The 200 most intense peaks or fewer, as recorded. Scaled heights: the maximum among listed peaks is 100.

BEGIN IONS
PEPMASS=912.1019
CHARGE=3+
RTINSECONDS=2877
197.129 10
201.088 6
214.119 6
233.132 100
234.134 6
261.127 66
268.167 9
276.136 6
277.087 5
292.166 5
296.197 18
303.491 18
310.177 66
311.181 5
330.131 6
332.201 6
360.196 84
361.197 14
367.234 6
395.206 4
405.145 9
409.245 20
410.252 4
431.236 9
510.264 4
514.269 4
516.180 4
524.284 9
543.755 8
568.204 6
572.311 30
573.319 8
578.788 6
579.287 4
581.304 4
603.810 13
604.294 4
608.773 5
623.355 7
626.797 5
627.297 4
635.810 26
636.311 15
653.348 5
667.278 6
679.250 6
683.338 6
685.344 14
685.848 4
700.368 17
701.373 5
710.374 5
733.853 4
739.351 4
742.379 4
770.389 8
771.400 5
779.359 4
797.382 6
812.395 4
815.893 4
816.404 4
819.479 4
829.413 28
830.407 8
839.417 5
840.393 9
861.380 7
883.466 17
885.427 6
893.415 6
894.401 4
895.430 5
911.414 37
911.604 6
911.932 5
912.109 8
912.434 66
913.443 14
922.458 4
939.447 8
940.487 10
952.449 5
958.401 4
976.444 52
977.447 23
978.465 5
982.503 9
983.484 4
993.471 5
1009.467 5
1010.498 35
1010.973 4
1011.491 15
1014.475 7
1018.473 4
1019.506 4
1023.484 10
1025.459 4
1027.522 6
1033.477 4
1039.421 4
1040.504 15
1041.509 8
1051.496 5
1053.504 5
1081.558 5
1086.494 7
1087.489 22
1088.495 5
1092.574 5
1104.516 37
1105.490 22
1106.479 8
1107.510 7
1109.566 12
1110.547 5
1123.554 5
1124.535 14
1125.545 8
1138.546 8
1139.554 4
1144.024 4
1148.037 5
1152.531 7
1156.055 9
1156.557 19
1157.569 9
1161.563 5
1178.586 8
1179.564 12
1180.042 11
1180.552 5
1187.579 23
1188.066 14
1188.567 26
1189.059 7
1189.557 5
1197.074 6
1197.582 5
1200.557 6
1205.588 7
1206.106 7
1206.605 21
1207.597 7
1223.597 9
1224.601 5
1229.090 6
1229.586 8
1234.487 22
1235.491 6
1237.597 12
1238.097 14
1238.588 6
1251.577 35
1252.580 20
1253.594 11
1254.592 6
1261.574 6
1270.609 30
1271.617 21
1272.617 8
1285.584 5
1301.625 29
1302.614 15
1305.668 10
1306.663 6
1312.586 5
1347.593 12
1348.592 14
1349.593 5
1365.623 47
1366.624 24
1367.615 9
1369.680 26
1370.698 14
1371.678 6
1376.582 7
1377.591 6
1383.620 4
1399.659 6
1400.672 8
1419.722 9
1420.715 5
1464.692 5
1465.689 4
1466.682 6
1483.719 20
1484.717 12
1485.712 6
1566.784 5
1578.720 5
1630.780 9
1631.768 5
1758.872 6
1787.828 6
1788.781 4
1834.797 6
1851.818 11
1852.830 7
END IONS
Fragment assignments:
310.177 y2
409.245 y3
572.311 y4
700.368 y5
829.413 y6
976.444 y7
1104.516 y8
1251.577 y9
1365.623 y10
1464.692 y11
1578.720 y12
1851.818 y15
1051.496 y17++
1152.531 y19++
1188.066 y20++
1237.597 y21++
261.127 b2
360.196 b3
431.236 b4
770.389 b7
883.466 b8
940.487 b9
1027.522 b10
514.269 b10++
1156.557 b11
578.788 b11++
1270.609 b12
635.810 b12++
1369.680 b13
685.344 b13++
1483.719 b14
742.379 b14++
1630.780 b15
815.893 b15++
1758.872 b16
292.166 y2-H2O
683.338 y5-NH3
812.395 y6-NH3
1040.504 y8-CH4SO
1086.494 y8-H2O
1087.489 y8-NH3
543.755 y8-H2O++
1187.579 y9-CH4SO
1301.625 y10-CH4SO
1347.593 y10-H2O
1348.592 y10-NH3
1787.828 y15-CH4SO
1834.797 y15-NH3
1144.024 y19-NH3++
1156.055 y20-CH4SO++
1179.564 y20-NH3++
1205.588 y21-CH4SO++
1229.090 y21-NH3++
197.129 b2-CH4SO
296.197 b3-CH4SO
367.234 b4-CH4SO
819.479 b8-CH4SO
1092.574 b11-CH4SO
1138.546 b11-H2O
626.797 b12-H2O++
1419.722 b14-CH4SO
1466.682 b14-NH3
733.853 b14-NH3++
1009.467 b18-NH3++
1285.584 b22-H2O++
233.132 a2
332.201 a3
214.119 internal-NV
276.136 internal-FQ
277.087 internal-M(ox)E
395.206 internal-HLGS
405.145 internal-QM(ox)E
234.134 a2 M+1
311.181 y2 M+1
361.197 b3 M+1
410.252 y3 M+1
573.319 y4 M+1
579.287 b11++ M+1
627.297 b12-H2O++ M+1
636.311 b12++ M+1
685.848 b13++ M+1
701.373 y5 M+1
977.447 y7 M+1
1041.509 y8-CH4SO M+1
1088.495 y8-NH3 M+1
1139.554 b11-H2O M+1
1157.569 b11 M+1
1188.567 y20++ M+1
1189.059 y20++ M+2
1189.557 y20++ M+3
1229.586 y21-NH3++ M+1
1238.097 y21++ M+1
1252.580 y9 M+1
1253.594 y9 M+2
1254.592 y9 M+3
1271.617 b12 M+1
1272.617 b12 M+2
1349.593 y10-NH3 M+1
1366.624 y10 M+1
1420.715 b14-CH4SO M+1
1465.689 y11 M+1
1484.717 b14 M+1
1485.712 b14 M+2
1852.830 y15 M+1
Interpretation: M(ox)LVATTHLGSENVNFQM(ox)EQYVYK, probability 99%
Monoisotopic mass: 2733.2778 Da
Bonds covered: 19 of 22
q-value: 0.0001
Observed mass: 2733.284 Da
Order not fixed by the main ion series: M1-L2, Y22-K23

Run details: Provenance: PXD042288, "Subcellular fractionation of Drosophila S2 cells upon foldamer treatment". Source organism: Drosophila melanogaster. The study examines how synthetic foldamers that mimic double-stranded DNA affect the chromatin-bound proteome, with a focus on interference with the origin recognition complex. Drosophila cells were grown with 10 µM foldamer or without foldamer for 48 h, then separated into subcellular fractions for proteomic comparison. Cells were separated with a subcellular protein fractionation kit with an adapted MNase step, then digested by iST with SP3. Peptides were run on nanoLC C18 with a 50-min gradient and DDA on a Q Exactive HF or Orbitrap Exploris 480. The sample: material: cultured cells; medium: Schneider's Drosophila medium; time: 48 h. The peptides result from digestion with trypsin. Precursors were fragmented using HCD; instrument: Q Exactive HF.